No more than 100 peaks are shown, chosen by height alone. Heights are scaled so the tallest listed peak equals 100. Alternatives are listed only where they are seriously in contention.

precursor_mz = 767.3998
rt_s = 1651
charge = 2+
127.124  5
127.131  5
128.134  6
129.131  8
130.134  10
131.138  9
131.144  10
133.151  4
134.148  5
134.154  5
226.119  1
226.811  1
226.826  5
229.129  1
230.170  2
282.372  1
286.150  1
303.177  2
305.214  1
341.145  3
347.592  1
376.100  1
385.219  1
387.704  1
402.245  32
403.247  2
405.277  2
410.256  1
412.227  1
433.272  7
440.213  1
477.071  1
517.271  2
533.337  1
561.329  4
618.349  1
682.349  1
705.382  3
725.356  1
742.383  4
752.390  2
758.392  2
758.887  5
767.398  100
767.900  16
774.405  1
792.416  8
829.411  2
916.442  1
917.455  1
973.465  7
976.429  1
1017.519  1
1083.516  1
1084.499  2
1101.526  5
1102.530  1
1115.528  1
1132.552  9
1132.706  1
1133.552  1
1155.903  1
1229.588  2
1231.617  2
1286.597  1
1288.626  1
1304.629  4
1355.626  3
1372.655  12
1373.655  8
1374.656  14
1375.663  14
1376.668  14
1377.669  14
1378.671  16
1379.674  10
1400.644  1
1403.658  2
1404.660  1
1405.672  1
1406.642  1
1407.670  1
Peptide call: [TMTpro]-QQGSSPQDVGAR
ID confidence: very strong
Competing matches: n/a
Elemental formula: C56[13C]7H105N19[15N]2O23
Share of listed intensity explained: 69%
Neutral mass: 1532.785 Da
Annotated peaks: 127.124 (reporter ion), 127.131 (reporter ion), 128.134 (reporter ion), 129.131 (reporter ion), 130.134 (reporter ion), 131.138 (reporter ion), 131.144 (reporter ion), 133.151 (reporter ion), 134.148 (reporter ion), 134.154 (reporter ion), 226.119 (internal PQ), 229.129 (y2-NH3), 286.150 (y3-NH3), 303.177 (y3), 305.214 (tag ion), 341.145 (internal PQD), 385.219 (y4-NH3), 402.245 (y4), 403.247 (y4 13C), 405.277 (a1), 433.272 (b1), 440.213 (internal PQDV), 517.271 (y5), 533.337 (a2), 561.329 (b2), 618.349 (b3), 705.382 (b4), 725.356 (y7-NH3), 742.383 (y7), 758.392 (precursor-H2O^2), 758.887 (precursor-NH3^2), 767.398 (precursor^2), 767.900 (precursor^2 13C), 774.405 (b5-H2O), 792.416 (b5), 829.411 (y8), 916.442 (y9), 973.465 (y10), 1017.519 (b7), 1083.516 (y11-H2O), 1084.499 (y11-NH3), 1101.526 (y11), 1102.530 (y11 13C), 1115.528 (b8-NH3), 1132.552 (b8), 1133.552 (b8 13C), 1231.617 (b9), 1288.626 (b10)

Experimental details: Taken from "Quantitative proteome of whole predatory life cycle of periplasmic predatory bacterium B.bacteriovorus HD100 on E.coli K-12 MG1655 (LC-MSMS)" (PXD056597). Sample from Bdellovibrio bacteriovorus HD100. The digest was prepared with trypsin. Acquired on Orbitrap Fusion Lumos.